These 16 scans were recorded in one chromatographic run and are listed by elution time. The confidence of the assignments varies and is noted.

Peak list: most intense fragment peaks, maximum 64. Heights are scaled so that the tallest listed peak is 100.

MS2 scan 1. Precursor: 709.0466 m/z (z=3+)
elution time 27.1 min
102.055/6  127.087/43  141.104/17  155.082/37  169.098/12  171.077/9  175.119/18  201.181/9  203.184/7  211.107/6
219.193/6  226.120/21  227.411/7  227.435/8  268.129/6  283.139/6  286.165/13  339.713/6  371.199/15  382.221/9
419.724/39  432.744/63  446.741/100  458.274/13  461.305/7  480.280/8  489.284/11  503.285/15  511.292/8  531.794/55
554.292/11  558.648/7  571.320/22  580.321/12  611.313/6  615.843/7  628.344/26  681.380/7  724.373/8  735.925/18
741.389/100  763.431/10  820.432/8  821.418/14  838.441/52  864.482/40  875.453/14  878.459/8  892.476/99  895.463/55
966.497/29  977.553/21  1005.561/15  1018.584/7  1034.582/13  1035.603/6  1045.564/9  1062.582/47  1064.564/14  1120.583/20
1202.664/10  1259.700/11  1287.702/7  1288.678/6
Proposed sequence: [iTRAQ8plex]-RGSTGEIGPAGPP[Oxidation]GP[Oxidation]P[Oxidation]GLR
Posterior probability: 75%
Alternatives: -
Peak identities: 446.741 b6++; 741.389 y7+; 892.476 b6+; 531.794 b8++; 895.463 y9+; 838.441 y8+; 1062.582 b8+; 127.087 int(GP-CO); 864.482 a6+; 419.724 y8++; 155.082 int(GP); 966.497 y10+; 628.344 y6+; 571.320 y5+; 226.120 int(GPA); 1120.583 y12+; 175.119 y1+; 141.104 int(PA-CO); 371.199 y7++; 1005.561 b7+; 503.285 b7++; 821.418 y8-NH3+; 875.453 b6-NH3+; 1034.582 a8+; 286.165 y5++; 458.274 y4+; 580.321 b9++; 169.098 int(PA); 1259.700 a11+; 554.292 y5-NH3+; 763.431 b5+; 382.221 b5++; 1045.564 b8-NH3+; 171.077 int(P[Oxidation]G); 724.373 y7-NH3+; 461.305 b1+; 1287.702 b11+; 615.843 b10++; 211.107 int(PP[Oxidation]); 268.129 int(GPP[Oxidation]); 283.139 int(GPAG); 102.055 Imm-E; 611.313 y6-NH3+

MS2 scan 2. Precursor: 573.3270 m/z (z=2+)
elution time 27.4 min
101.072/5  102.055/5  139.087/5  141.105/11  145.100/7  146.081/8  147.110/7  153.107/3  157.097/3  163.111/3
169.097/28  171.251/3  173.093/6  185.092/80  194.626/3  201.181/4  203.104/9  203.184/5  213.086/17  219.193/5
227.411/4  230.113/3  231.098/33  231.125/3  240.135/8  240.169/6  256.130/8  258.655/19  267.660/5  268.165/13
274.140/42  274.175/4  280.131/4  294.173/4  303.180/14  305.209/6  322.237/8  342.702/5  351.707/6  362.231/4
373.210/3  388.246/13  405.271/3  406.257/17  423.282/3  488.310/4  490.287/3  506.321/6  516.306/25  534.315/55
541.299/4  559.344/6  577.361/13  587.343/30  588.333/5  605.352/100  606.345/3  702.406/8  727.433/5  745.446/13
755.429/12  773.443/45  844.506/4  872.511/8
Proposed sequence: [iTRAQ8plex]-TQAPAVATT[Dehydrated]
Posterior probability: 75%
Alternatives: [iTRAQ8plex]-TQAPAVAT[Dehydrated]T, 15%
Peak identities for the first candidate: 605.352 b3+; 185.092 y2-H2O+; 534.315 b2+; 773.443 b5+; 274.140 y3+; 587.343 b3-H2O+; 169.097 int(AP); 516.306 b2-H2O+; 406.257 b1+; 745.446 a5+; 268.165 int(PAV); 577.361 a3+; 755.429 b5-H2O+; 203.104 y2+; 872.511 b6+; 702.406 b4+; 240.135 int(APA); 256.130 y3-H2O+; 173.093 int(AT); 305.209 intact tag; 506.321 a2+; 101.072 Imm-Q; 588.333 b3-NH3+; 102.055 y1+; 541.299 y6+; 373.210 y4+

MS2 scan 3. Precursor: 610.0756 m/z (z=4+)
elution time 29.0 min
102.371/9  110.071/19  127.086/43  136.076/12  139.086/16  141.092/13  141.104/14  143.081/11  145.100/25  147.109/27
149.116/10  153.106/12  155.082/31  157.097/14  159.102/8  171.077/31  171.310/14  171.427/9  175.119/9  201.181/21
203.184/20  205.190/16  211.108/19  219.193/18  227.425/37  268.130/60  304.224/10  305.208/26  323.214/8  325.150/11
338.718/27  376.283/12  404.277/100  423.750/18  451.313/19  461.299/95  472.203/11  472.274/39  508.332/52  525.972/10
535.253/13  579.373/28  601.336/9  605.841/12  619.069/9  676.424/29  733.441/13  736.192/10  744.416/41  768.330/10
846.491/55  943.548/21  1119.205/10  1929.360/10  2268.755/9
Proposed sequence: [iTRAQ8plex]-VGP[Oxidation]P[Oxidation]GPSGNAGPP[Oxidation]GPP[Oxidation]GPAGK[iTRAQ8plex]
Posterior probability: 65%
Alternatives: -
Peak identities: 404.277 b1+; 461.299 b2+; 846.491 y6+; 508.332 y2+; 127.086 int(GP-CO); 744.416 b5+; 472.274 y7++; 171.077 int(GP[Oxidation]); 155.082 int(GP); 676.424 y4+; 579.373 y3+; 338.718 y4++; 305.208 intact tag; 943.548 y7+; 451.313 y1+; 423.750 y6++; 733.441 y5+; 605.841 y10++; 376.283 a1+; 325.150 int(GPP[Oxidation]G); 143.081 int(GP[Oxidation]-CO)

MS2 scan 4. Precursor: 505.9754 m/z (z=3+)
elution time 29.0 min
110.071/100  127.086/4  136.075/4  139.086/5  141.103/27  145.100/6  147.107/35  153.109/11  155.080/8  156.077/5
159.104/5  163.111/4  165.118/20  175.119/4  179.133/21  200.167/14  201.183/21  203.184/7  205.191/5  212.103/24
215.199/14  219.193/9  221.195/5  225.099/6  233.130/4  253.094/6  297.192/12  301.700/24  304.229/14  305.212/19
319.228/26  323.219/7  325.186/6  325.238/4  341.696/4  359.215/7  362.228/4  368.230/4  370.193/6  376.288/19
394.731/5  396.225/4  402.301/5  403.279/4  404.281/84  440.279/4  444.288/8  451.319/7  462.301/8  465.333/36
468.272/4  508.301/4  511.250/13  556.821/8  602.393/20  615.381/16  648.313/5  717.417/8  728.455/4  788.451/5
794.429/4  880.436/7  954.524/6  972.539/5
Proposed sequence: not identified

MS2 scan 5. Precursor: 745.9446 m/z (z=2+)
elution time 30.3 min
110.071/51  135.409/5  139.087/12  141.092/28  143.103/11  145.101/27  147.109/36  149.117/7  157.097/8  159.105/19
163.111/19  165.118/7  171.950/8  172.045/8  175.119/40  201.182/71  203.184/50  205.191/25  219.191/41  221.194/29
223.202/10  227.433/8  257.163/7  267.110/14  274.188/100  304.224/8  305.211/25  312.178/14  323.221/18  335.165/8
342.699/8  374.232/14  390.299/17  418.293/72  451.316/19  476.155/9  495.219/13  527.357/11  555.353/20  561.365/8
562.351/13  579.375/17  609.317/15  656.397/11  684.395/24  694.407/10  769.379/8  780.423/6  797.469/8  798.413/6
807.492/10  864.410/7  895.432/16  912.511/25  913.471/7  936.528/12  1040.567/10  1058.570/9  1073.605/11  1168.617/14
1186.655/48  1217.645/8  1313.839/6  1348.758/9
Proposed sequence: [iTRAQ8plex]-LHELN[Deamidated]QK[iTRAQ8plex]
Posterior probability: 99%
Alternatives: -
Peak identities: 418.293 b1+; 110.071 Imm-H; 305.211 intact tag; 912.511 b5+; 684.395 b3+; 555.353 b2+; 451.316 y1+; 579.375 y2+; 390.299 a1+; 495.219 int(HELN[Deamidated]); 562.351 y2-NH3+; 936.528 y5+; 527.357 a2+; 1073.605 y6+; 656.397 a3+; 694.407 y3+; 807.492 y4+; 1040.567 b6+; 797.469 b4+; 561.365 y2-H2O+

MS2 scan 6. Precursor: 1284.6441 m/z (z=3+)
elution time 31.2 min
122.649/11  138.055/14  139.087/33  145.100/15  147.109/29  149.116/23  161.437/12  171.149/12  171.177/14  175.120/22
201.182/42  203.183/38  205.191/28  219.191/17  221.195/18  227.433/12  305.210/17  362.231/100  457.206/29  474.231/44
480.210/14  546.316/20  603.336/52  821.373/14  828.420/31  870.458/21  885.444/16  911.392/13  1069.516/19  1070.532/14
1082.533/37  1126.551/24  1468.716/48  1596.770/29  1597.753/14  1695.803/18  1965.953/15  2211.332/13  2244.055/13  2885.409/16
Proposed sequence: [iTRAQ8plex]-GPSGPP[Oxidation]GP[Oxidation]DGNK[iTRAQ8plex]GEP[Oxidation]GVVGAP[Oxidation]GTAGPSGPSGLP[Oxidation]GER
Posterior probability: 35%
Alternatives: -
Peak identities: 362.231 b1+; 603.336 b4+; 1468.716 y16+; 474.231 y4+; 828.420 y8+; 1596.770 y18+; 457.206 y4-NH3+; 1126.551 y12+; 175.120 y1+; 870.458 b7+; 546.316 b3+; 1069.516 y11+; 1695.803 y19+; 305.210 intact tag; 885.444 y9+; 1070.532 b17-NH3++

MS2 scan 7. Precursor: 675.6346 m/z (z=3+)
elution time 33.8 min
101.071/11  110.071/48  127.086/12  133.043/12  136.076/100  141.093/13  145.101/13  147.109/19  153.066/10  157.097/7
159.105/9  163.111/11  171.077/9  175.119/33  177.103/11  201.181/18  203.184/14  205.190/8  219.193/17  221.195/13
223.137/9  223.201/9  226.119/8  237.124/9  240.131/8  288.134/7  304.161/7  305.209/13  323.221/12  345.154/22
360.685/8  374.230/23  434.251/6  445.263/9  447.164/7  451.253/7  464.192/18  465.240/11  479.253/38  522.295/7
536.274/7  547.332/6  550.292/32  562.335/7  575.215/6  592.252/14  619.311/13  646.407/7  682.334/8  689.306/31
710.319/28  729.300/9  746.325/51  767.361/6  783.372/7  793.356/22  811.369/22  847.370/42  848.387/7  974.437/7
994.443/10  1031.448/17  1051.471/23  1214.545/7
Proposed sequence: [iTRAQ8plex]-C[Propionamide]AC[Carbamidomethyl]TYGFTGPQC[Carbamidomethyl]ER
Posterior probability: 90%
Alternatives: -
Peak identities: 136.076 Imm-Y; 746.325 y6+; 847.370 y7+; 479.253 b1+; 175.119 y1+; 550.292 b2+; 689.306 y5+; 710.319 b3+; 1051.471 y9+; 793.356 b4-H2O+; 345.154 y5++; 811.369 b4+; 464.192 y3+; 1031.448 b6+; 592.252 y4+; 133.043 Imm-C(cam); 101.071 Imm-Q; 994.443 y8+; 729.300 y6-NH3+; 682.334 a3+; 226.119 int(PQ); 447.164 y3-NH3+; 522.295 a2+; 1214.545 y10+; 304.161 y2+; 974.437 b5+; 575.215 y4-NH3+

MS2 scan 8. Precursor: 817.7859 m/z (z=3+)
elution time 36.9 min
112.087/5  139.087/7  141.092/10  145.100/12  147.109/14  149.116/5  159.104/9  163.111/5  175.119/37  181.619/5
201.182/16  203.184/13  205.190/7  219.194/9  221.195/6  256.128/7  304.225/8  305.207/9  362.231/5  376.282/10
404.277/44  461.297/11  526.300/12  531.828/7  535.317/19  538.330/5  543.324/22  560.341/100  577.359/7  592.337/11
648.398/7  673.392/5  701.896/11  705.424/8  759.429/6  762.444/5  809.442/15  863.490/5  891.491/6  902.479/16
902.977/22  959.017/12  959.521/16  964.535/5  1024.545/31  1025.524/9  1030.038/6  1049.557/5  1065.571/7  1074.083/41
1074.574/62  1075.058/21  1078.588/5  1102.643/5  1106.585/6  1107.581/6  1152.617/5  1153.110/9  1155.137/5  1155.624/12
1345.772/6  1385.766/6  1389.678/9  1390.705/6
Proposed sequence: [iTRAQ8plex]-VMLGETNPAD[Carbamidomethyl]SK[iTRAQ8plex]PGTIR
Posterior probability: 50%
Alternatives: [iTRAQ8plex]-VMLGE[Carbamidomethyl]TNPADSK[iTRAQ8plex]PGTIR, 20%
Peak identities for the first candidate: 404.277 b1+; 1074.083 b15-NH3++; 175.119 y1+; 1024.545 y16++; 543.324 y5+; 902.977 y14++ M+1; 535.317 b2+; 959.521 y15++ M+1; 902.479 y14++; 809.442 y12++; 959.017 y15++; 526.300 y5-NH3+; 701.896 y10++; 376.282 a1+; 1389.678 b10+; 705.424 b4+; 648.398 b3+; 531.828 y7++; 256.128 int(PGT); 1385.766 y10-NH3+; 1049.557 b7+; 112.087 Imm-R-NH3

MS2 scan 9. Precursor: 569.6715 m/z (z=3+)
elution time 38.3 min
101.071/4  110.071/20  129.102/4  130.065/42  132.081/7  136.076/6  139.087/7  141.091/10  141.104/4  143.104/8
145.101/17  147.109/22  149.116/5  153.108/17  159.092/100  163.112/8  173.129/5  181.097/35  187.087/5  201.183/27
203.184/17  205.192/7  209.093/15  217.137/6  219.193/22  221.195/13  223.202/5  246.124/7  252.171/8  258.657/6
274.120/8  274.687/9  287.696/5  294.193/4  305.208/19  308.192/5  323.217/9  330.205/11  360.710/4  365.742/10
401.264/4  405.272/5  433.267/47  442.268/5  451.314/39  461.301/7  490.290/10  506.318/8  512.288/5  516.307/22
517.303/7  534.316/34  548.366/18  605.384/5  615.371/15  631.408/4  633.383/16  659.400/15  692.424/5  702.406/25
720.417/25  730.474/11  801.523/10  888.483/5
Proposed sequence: [iTRAQ8plex]-QTVSWAVT[Dehydrated]PK[iTRAQ8plex]
Posterior probability: 90%
Alternatives: -
Peak identities: 159.092 Imm-W; 433.267 b1+; 451.314 y1+; 181.097 int(T[Dehydrated]P); 534.316 b2+; 702.406 b4-H2O+; 720.417 b4+; 516.307 b2-H2O+; 305.208 intact tag; 548.366 y2+; 633.383 b3+; 615.371 b3-H2O+; 730.474 y4+; 365.742 y4++; 801.523 y5+; 274.687 y2++; 506.318 a2+; 517.303 b2-NH3+; 692.424 a4+; 888.483 b5-H2O+; 605.384 a3+; 405.272 a1+; 101.071 Imm-Q; 631.408 y3+; 401.264 y5++

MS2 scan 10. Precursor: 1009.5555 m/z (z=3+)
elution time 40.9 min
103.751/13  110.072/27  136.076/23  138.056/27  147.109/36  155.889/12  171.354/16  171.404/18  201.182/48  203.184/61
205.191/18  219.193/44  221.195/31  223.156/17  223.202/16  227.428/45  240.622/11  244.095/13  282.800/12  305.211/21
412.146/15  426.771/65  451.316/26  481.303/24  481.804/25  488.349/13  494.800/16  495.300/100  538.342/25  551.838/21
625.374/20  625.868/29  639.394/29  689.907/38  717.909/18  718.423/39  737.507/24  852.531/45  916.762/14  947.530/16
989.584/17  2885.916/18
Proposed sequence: [iTRAQ8plex]-K[iTRAQ8plex]DHIFQGLTQDQGFYTSK[iTRAQ8plex] selected as M+1
Posterior probability: 98%
Alternatives: -
Peak identities: 495.300 b3++; 426.771 b2++; 852.531 b2+; 639.394 y3+; 110.072 Imm-H; 451.316 y1+; 538.342 y2+; 737.507 b1+; 136.076 Imm-Y; 551.838 b4++; 305.211 intact tag; 625.374 b5++; 717.909 b7++; 989.584 b3+

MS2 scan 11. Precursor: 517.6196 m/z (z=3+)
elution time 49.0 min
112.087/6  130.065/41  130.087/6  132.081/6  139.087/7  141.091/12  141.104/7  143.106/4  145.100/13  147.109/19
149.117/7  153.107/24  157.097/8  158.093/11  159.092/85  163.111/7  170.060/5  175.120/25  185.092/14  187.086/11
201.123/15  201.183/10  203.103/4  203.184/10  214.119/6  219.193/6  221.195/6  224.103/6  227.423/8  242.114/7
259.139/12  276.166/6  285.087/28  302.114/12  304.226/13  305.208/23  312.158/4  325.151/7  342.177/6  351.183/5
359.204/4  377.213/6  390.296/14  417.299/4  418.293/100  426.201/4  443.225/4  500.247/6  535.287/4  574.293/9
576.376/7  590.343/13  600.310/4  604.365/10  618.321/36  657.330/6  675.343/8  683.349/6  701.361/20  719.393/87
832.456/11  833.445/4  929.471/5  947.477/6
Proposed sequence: [iTRAQ8plex]-LWDLTT[Dehydrated]GTTTR
Posterior probability: 40%
Alternatives: [iTRAQ8plex]-LWDLTTGTT[Dehydrated]TR, 30%; [iTRAQ8plex]-LWDLTTGT[Dehydrated]TTR, 15%
Peak identities for the first candidate: 418.293 b1+; 719.393 b3+; 159.092 Imm-W; 618.321 y6+; 175.120 y1+; 701.361 y7-H2O+; 390.296 a1+; 185.092 int(TT[Dehydrated]); 302.114 int(WD); 259.139 y2-NH3+; 832.456 y8+; 158.093 y1-NH3+; 604.365 b2+; 157.097 int(TT[Dehydrated]-CO); 576.376 a2+; 242.114 int(TT[Dehydrated]G); 276.166 y2+; 112.087 Imm-R-NH3; 947.477 y9+; 224.103 int(TT[Dehydrated]G-H2O); 377.213 y3+; 351.183 y7-H2O++; 929.471 y9-H2O+; 359.204 y3-H2O+; 203.103 int(TT); 535.287 y5+; 600.310 y6-H2O+

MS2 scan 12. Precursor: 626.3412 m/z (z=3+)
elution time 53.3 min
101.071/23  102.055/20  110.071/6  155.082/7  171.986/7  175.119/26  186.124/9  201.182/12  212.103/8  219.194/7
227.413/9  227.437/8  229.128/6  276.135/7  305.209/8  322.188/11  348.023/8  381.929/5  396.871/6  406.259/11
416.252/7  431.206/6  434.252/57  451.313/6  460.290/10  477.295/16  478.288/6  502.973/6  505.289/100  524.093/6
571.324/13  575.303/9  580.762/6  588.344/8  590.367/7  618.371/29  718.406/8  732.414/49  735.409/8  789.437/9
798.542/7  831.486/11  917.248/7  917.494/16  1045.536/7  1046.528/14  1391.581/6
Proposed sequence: unidentified

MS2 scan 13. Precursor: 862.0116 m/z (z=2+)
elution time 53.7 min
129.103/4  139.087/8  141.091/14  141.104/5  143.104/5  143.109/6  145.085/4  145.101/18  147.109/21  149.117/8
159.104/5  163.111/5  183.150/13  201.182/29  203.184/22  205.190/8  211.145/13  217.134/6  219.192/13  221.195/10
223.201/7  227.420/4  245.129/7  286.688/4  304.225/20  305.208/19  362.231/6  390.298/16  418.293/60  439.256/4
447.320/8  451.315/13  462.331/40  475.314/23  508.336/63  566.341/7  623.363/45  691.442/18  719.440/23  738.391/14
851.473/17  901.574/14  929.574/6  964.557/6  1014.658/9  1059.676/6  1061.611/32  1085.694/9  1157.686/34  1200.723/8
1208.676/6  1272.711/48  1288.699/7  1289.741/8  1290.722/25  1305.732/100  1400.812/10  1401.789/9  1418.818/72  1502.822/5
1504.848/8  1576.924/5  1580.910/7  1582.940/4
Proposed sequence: [iTRAQ8plex]-LPFPIIDD[Carbamidomethyl]K[iTRAQ8plex]
Posterior probability: 40%
Alternatives: [iTRAQ8plex]-LPFPIID[Carbamidomethyl]DK[iTRAQ8plex], 35%
Peak identities for the first candidate: 1305.732 y8+; 418.293 b1+; 1272.711 b8+; 623.363 y2+; 1061.611 y6+; 305.208 intact tag; 851.473 y4+; 390.298 a1+; 738.391 y3+; 451.315 y1+; 1288.699 y8-NH3+; 1208.676 y7+; 964.557 y5+; 439.256 int(PIID)

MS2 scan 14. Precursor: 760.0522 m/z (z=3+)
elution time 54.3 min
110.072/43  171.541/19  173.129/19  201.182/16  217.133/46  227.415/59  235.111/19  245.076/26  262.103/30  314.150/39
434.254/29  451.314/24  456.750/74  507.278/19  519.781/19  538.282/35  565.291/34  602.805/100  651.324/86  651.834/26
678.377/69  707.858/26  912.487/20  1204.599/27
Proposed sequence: [iTRAQ8plex]-EMLPHYEPIPFSASLNE
Posterior probability: 99%
Alternatives: -
Peak identities: 602.805 b7++; 651.324 b8++; 456.750 b5++; 678.377 b3+; 110.072 Imm-H; 538.282 b6++; 565.291 b2+; 262.103 y2+; 434.254 b1+; 1204.599 b7+; 707.858 b9++; 245.076 y2-NH3+; 912.487 b5+

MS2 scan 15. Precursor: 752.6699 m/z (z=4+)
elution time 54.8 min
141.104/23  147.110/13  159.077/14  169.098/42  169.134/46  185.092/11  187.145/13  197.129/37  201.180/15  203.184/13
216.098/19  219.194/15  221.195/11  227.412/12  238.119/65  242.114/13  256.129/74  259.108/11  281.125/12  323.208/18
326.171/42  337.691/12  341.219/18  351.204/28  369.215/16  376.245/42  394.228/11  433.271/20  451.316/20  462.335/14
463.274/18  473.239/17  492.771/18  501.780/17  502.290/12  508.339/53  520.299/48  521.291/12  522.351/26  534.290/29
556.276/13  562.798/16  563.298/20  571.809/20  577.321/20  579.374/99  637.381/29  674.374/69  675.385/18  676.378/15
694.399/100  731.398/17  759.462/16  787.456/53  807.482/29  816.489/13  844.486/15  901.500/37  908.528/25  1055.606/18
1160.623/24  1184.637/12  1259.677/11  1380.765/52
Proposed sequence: [iTRAQ8plex]-ASGPGLNTTGVPASLPVEFTID[Carbamidomethyl]AK[iTRAQ8plex]
Posterior probability: 70%
Alternatives: -
Peak identities: 694.399 y3+; 256.129 int(PAS); 674.374 b5+; 238.119 int(PAS-H2O); 787.456 b6+; 1380.765 y9+; 520.299 b3+; 376.245 b1+; 326.171 int(PVE); 901.500 b7+; 807.482 y4+; 522.351 y2+; 908.528 y5+; 1160.623 b10+; 451.316 y1+; 1055.606 y6+; 463.274 b2+; 473.239 int(PVEF); 759.462 a6+; 242.114 int(SGP); 1184.637 y7+; 502.290 b3-H2O+; 1259.677 b11+

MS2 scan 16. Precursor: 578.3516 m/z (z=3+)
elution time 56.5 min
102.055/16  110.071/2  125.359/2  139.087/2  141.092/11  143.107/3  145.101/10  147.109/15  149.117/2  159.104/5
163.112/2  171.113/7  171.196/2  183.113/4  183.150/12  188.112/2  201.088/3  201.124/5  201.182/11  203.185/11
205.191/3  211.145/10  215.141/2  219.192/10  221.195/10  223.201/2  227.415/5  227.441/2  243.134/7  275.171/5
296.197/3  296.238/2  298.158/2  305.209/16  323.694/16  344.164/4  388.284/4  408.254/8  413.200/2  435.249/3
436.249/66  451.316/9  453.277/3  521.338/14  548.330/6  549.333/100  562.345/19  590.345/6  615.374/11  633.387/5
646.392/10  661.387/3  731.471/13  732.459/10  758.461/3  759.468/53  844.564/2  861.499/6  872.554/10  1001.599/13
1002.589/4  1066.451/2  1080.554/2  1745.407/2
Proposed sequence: [iTRAQ8plex]-MLPLLEVAE[Dehydrated]K[iTRAQ8plex]
Posterior probability: 90%
Alternatives: -
Peak identities: 549.333 b2+; 436.249 b1+; 759.468 b4+; 562.345 y2+; 102.055 Imm-E; 305.209 intact tag; 521.338 a2+; 731.471 a4+; 1001.599 b6+; 183.150 int(LP-CO); 615.374 y3-H2O+; 646.392 b3+; 211.145 int(LP); 872.554 b5+; 732.459 y4+; 451.316 y1+; 408.254 a1+; 243.134 int(LE); 171.113 int(VA); 861.499 y5+; 633.387 y3+; 844.564 a5+

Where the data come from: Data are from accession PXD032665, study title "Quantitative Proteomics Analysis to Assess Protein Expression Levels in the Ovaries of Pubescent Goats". Sample origin: Capra hircus. The sample: strain: Anhui white goat; material: ovary; itraq mix: prepubertal and pubertal ovaries. The digest was prepared with trypsin. Instrument: Q Exactive HF.